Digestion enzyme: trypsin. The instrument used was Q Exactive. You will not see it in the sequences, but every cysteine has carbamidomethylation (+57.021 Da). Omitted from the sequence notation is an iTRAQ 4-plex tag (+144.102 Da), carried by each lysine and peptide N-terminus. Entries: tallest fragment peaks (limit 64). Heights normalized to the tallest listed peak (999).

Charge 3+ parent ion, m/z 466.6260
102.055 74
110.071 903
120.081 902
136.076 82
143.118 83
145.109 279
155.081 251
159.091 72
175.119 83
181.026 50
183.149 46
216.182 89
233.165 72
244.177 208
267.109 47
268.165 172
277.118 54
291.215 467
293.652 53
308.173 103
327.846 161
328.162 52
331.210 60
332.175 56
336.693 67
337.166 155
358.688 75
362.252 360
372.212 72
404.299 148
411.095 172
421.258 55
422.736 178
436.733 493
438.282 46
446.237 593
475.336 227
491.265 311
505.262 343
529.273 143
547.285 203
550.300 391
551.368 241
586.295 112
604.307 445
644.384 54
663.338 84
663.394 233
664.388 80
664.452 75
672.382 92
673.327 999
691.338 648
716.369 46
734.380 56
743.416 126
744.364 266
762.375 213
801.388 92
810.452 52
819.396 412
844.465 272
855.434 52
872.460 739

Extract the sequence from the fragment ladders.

The 3+ precursor at m/z 466.6260 corresponds to a neutral mass of 1396.856 Da.

y series, C-terminal end first, starting from the mass of water plus a proton (19.018):
y1 291.215: +272.197 = K(+144.10)
y2 362.252: +71.037 = A
y3 475.336: +113.084 = L/I
Delta (MH+ - last y): 922.53 = a gap, left open

The b-ion series, read from the N-terminus, with a start of 1.007 (one proton):
b1 308.173: +307.166 = Y with the terminal +144.10
b2 421.258: +113.085 = L/I
b3 550.300: +129.042 = E
b5 810.452: +260.152 = a gap that could be F + L/I

Across the two ladders, b 810.452 to the complement of y 475.336: 113.08 = L/I

So far the sequence reads YLE<260.152>LLAK, with masses in place of the unread parts. L is written for L/I.

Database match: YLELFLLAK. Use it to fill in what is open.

The gap of 260.152 is LF, calculated 260.152.
The whole peptide comes to 1396.857 Da, against 1396.856 measured.

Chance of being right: 0.99
Identified fragments:
102.055	Imm-E
120.081	Imm-F
136.076	Imm-Y
145.109	whole tag
291.215	y1
308.173	b1
362.252	y2
421.258	b2
475.336	y3
550.300	b3
810.452	b5